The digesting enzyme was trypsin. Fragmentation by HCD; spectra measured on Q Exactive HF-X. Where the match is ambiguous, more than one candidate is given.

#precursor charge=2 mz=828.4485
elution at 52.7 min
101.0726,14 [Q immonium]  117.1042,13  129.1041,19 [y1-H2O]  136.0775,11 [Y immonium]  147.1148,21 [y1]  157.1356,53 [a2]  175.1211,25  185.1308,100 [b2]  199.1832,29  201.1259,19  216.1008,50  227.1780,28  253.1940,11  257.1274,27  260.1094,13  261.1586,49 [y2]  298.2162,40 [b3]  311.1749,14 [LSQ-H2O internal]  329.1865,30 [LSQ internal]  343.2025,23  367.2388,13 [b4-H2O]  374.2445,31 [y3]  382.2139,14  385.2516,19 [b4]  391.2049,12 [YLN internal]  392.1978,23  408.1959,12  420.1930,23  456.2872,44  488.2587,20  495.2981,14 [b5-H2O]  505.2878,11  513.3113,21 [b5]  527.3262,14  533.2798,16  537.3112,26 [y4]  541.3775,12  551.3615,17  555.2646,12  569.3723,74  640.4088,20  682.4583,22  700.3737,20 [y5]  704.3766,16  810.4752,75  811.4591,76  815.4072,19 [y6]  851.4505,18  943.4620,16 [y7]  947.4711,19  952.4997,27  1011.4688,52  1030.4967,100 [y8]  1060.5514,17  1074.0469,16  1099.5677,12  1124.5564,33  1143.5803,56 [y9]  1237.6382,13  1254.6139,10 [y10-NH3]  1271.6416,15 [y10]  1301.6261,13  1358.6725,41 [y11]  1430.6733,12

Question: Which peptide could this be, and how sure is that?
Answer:
1. ALLSQISQDYYLNK [confident]
Likely interfering peptide: AANYLIGDVNAFM(ox)NK, 2+, precursor 828.92. Ions: b3 257.1274, y3 408.1959, b4 420.1930, b5 533.2798, y4 555.2646, y9 1011.4688, y10 1124.5564, y11 1237.6382